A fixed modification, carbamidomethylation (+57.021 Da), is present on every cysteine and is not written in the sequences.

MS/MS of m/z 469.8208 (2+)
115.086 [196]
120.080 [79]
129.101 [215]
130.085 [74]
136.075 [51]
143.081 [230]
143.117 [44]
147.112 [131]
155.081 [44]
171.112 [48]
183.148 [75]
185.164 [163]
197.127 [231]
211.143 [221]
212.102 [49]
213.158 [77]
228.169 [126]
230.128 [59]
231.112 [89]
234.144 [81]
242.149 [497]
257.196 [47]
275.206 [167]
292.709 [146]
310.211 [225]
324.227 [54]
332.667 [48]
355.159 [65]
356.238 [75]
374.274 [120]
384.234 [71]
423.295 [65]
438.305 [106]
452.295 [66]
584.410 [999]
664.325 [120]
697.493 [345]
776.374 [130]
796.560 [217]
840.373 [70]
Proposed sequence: AAVLPLVKK
Conf.: confident, 99%
Close rivals: n/a
Modifications: none | Chemical formula: C45H83N11O10 | Calculated mass: 937.6324 Da | Error: -5.7 ppm | Matched intensity: 78% | Backbone bonds with an ion: 6 of 8 | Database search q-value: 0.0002 | Protein's organism: Flavobacterium johnsoniae | Measured neutral mass: 937.627 Da
Annotated peaks:
115.086,a2
129.101,y1-H2O
130.085,y1-NH3
143.081,b2
143.117,int(AV-CO)
147.112,y1
171.112,int(AV)
183.148,int(LP-CO)
185.164,int(VL-CO)
211.143,int(LP)
213.158,int(VL)
228.169,int(VK)
242.149,b3
257.196,y2-H2O
275.206,y2
292.709,y5^2
310.211,int(VLP)
324.227,int(LPL)
374.274,y3
423.295,int(VLPL)
438.305,int(PLVK)
584.410,y5
697.493,y6
796.560,y7

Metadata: Material from Flavobacterium johnsoniae UW101 was analysed. Recorded for this sample: strain: UW101; material: soluble fraction; extract: SDS-PAGE gel bands, trypsin digest. Enzyme: trypsin. The measurements were made on Orbitrap Fusion Lumos.